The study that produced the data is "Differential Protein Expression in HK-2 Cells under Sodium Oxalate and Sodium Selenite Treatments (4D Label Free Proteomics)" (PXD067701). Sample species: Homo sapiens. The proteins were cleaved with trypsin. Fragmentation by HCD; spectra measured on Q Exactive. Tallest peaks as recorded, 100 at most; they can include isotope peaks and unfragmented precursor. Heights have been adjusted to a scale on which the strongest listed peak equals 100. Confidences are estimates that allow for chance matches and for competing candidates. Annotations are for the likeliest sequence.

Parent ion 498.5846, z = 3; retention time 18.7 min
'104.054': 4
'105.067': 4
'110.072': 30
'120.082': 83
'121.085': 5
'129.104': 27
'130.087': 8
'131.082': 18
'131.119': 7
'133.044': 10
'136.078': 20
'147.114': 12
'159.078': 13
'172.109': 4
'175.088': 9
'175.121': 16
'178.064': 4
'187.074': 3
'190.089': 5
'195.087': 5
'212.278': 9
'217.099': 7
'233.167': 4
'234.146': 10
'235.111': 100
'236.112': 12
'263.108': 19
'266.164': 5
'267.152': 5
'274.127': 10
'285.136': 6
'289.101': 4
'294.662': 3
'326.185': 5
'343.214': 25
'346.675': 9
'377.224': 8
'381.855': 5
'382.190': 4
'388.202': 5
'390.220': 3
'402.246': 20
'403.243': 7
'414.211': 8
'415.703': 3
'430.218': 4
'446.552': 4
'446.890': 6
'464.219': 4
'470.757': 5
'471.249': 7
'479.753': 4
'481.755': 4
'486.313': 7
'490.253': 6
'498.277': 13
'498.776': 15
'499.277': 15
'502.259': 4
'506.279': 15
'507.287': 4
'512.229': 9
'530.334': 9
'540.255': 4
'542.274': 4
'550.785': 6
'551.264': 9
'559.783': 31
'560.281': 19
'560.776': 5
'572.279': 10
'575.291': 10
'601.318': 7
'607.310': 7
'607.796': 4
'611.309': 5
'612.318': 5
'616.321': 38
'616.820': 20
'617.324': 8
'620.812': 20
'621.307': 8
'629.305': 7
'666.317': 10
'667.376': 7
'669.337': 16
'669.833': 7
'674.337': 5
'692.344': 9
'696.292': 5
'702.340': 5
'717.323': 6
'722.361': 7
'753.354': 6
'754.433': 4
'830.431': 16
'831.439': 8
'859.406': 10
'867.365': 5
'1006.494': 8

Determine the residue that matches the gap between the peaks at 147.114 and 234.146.
Gap 87.032: serine (S), residue mass 87.032.

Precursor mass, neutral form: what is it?
1492.732 Da. Working: subtract the proton mass 1.00728 from the m/z, then multiply by 3.

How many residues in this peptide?
Peptide length = 12 residues.

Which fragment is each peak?
147.114	y1 +K
234.146	y2 +S
530.334	y5 +KPA
667.376	y6 +H
479.753	y8^2 +QY
559.783	y9^2 +C[Carbamidomethyl]
616.321	y10^2 +L
263.108	b2 +DF
129.104	y1-H2O
130.087	y1-NH3
470.757	y8-H2O^2
471.249	y8-NH3^2
551.264	y9-NH3^2
607.310	y10-H2O^2
607.796	y10-NH3^2
235.111	a2
131.082	internal AS-CO
159.078	internal AS
266.164	internal HK
289.101	internal C[Carbamidomethyl]Q
110.072	immonium H
120.082	immonium F
133.044	immonium C(cam)
136.078	immonium Y
121.085	immonium F iso1
236.112	a2 iso1
560.281	y9^2 iso1
616.820	y10^2 iso1
617.324	y10^2 iso2

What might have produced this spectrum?
DFLC[Carbamidomethyl]QYHKPASK
Chance of being right: 0.99

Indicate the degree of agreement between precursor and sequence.
m/z calculated: 498.5784. Resulting error: +12.5 ppm.